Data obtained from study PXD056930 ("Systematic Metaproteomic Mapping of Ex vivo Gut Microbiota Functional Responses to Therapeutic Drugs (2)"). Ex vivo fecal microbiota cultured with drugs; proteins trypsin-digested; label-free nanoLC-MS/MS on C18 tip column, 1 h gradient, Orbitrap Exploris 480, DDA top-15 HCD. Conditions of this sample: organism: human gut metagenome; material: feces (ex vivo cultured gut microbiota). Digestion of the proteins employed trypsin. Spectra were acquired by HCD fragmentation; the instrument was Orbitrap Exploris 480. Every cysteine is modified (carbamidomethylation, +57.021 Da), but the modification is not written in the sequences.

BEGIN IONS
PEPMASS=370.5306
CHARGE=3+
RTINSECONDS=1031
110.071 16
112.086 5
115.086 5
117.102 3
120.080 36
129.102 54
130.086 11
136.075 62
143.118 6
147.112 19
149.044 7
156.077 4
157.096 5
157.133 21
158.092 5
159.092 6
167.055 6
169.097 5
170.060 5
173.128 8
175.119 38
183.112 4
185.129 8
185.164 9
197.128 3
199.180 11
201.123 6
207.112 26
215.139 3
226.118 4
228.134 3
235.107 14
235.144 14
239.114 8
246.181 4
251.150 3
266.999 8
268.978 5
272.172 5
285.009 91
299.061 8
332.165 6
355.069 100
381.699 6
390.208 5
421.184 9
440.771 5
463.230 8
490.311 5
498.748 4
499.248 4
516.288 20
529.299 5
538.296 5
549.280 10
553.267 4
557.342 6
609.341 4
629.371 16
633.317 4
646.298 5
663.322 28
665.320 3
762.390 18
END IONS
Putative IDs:
1. IAYVNKMDR (high, 99%)
Theoretical neutral mass: 1108.5699 Da | Precursor mass error: +0.1 ppm | Explained intensity: 28%
Labelled peaks:
175.119	y1+
421.184	y3+
549.280	y4+
663.322	y5+
332.165	y5++
762.390	y6+
381.699	y6++
463.230	y7++
498.748	y8++
185.129	b2+
158.092	y1-NH3+
646.298	y5-NH3+
157.133	a2+
112.086	imm. R-NH3
136.075	imm. Y
499.248	y8++ 13C